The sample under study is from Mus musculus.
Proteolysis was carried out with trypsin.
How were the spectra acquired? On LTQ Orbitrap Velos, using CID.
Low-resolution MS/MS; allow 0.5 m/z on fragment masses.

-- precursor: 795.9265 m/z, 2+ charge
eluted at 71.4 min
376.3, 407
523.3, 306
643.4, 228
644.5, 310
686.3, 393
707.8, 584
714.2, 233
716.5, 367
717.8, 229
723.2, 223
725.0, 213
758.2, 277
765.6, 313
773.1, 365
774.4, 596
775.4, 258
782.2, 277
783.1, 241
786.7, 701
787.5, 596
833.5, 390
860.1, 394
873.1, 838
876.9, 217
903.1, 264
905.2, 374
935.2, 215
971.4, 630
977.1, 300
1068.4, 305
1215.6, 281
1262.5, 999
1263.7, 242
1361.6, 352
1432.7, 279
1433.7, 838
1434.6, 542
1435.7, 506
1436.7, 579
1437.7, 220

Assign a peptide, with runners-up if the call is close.
(tmt)-VNC(nem)SFYFK(tmt) (99%)

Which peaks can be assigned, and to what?
1262.5	y7
786.7	precursor-H2O++
376.3	y1
686.3	y3
833.5	y4
523.3	y2
1068.4	b6
1215.6	b7
758.2	b4
1263.7	y7 isotope
643.4	a3

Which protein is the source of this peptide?
Splicing factor U2AF 35 kDa subunit (U2af1, Q9D883), residues 16 to 23; it is shared, with other genes numbering 2.

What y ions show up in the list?
y1, y2, y3, y4 and y7.

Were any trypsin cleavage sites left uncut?
Count: 0.

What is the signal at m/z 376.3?
The peak at m/z 376.3 is y1: the last residue (K), charge 1+.